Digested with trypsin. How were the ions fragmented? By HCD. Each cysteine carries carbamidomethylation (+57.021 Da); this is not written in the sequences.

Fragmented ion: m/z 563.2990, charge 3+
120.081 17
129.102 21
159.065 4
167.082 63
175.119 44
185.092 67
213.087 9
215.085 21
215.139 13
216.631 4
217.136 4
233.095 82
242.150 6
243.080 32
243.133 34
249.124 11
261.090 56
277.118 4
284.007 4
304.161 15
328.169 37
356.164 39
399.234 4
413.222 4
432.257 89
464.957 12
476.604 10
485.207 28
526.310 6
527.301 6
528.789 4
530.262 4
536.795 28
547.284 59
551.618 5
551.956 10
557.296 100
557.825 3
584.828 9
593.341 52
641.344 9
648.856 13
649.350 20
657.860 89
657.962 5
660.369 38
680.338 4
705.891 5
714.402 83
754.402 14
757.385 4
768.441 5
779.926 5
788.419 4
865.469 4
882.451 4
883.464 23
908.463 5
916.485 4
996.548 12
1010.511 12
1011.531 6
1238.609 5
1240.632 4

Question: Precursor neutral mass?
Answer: 1686.875 Da, calculated as (m/z − 1.00728) × 3.

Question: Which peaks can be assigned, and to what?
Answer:
y_1 175.119
y_2 304.161
y_3 432.257
y_3++ 216.631
y_4 547.284
y_5 660.369
y_6 788.419
y_7 916.485
y_8++ 536.795
y_9++ 593.341
y_10++ 657.860
y_11++ 714.402
y_11+++ 476.604
y_12++ 779.926
b_2 261.090
b_12++ 757.385
y_4-NH3 530.262
y_9-NH3++ 584.828
y_10-H2O++ 648.856
y_10-NH3++ 649.350
y_11-NH3++ 705.891
b_2-H2O 243.080
b_3-H2O 356.164
b_4-H2O 485.207
b_7-H2O 882.451
b_8-H2O 1010.511
b_10-H2O 1238.609
a_2 233.095
prec-H2O+++ 557.296
int(IE-CO) 215.139
int(QL) 242.150
int(IE) 243.133
int(ELR) 399.234
int(RQQ) 413.222
int(LRQQ) 526.310

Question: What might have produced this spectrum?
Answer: EMIELRQQLDKER 0.99